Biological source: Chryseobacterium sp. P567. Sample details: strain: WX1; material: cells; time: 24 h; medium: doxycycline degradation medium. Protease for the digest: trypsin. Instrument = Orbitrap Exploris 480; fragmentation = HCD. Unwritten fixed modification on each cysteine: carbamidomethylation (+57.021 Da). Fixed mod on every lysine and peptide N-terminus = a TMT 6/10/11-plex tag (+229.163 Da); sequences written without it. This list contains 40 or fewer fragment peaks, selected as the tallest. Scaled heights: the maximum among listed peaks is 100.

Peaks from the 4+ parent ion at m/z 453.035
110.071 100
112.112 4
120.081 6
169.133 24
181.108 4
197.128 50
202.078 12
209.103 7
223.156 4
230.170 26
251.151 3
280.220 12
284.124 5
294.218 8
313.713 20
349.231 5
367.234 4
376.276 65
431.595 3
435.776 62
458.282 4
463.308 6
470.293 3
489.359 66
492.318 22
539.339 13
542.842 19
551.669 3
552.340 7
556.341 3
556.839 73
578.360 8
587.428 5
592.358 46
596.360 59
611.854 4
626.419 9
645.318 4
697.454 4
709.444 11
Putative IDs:
  KPADLEAHLK [firm]
Formula: C74[13C]12H144N17[15N]3O21
Explained intensity: 68%
Backbone bonds with an ion: 7 of 9
Measured neutral mass: 1808.111 Da
Fragment annotation:
mz,ion
376.28,y1
489.36,y2
626.42,y3
313.71,y3++
697.45,y4
349.23,y4++
470.29,y6++
611.85,y9++
587.43,b1
294.22,b1++
435.78,b4++
492.32,b5++
556.84,b6++
592.36,b7++
181.11,internal AH-CO
209.10,internal AH
223.16,internal HL-CO
251.15,internal HL
284.12,internal PAD
110.07,Imm-H
230.17,tag ion